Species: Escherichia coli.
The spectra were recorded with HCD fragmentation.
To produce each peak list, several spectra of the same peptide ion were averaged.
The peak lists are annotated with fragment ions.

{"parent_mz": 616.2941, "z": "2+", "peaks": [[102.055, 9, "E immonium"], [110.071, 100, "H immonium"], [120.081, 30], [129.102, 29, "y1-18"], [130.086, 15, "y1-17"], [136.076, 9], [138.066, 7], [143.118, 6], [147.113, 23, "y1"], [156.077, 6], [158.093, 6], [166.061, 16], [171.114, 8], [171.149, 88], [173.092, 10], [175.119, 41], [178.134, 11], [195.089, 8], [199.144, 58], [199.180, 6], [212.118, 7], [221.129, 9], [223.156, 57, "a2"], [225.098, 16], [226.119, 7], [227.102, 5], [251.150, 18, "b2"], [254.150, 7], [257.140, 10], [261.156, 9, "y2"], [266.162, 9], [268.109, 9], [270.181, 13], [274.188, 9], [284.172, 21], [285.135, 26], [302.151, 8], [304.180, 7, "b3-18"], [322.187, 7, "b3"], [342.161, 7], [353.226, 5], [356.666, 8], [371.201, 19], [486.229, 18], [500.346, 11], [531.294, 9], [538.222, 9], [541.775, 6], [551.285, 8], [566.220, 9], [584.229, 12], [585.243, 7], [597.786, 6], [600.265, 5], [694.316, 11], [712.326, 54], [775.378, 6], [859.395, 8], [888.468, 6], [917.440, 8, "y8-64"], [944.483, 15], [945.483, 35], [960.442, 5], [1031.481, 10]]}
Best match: HIAM(ox)LEEMNK
Match probability: 0.55
Could also be: HIAMLEEM(ox)NK (prob. 0.30)
Too few site-determining ions to place the modification firmly.
Protein: sn-glycerol-3-phosphate-binding periplasmic protein UgpB (ugpB, P0AG80)
Protein positions: 233-242